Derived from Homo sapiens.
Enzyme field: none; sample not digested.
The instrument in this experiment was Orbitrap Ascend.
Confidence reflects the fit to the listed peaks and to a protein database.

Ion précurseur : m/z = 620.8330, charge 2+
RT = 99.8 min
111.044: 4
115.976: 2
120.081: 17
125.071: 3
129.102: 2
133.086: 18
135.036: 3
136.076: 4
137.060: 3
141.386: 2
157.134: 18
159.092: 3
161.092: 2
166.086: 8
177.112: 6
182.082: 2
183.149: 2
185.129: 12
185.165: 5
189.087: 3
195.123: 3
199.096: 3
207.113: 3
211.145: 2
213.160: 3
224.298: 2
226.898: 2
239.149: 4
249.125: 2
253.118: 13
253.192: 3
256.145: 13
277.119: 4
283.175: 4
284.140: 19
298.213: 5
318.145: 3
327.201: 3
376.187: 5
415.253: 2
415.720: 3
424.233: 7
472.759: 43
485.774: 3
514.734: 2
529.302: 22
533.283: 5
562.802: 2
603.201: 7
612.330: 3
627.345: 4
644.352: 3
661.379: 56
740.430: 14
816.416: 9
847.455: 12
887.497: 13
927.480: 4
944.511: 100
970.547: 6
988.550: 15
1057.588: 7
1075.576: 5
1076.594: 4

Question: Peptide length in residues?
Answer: The peptide is 11 residues long.

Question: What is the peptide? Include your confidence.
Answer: KPQVSSIFTSF [0.99]

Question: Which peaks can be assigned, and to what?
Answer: immonium F (120.081), y1 (166.086), y2 (253.118), b9-H2O 2+ (485.774), b6 (627.345), b7 (740.430), b8 (887.497), b9 (988.550), b10 (1075.576)

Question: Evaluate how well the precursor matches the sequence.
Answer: With a calculated m/z of 620.8322, the error comes to +1.2 ppm.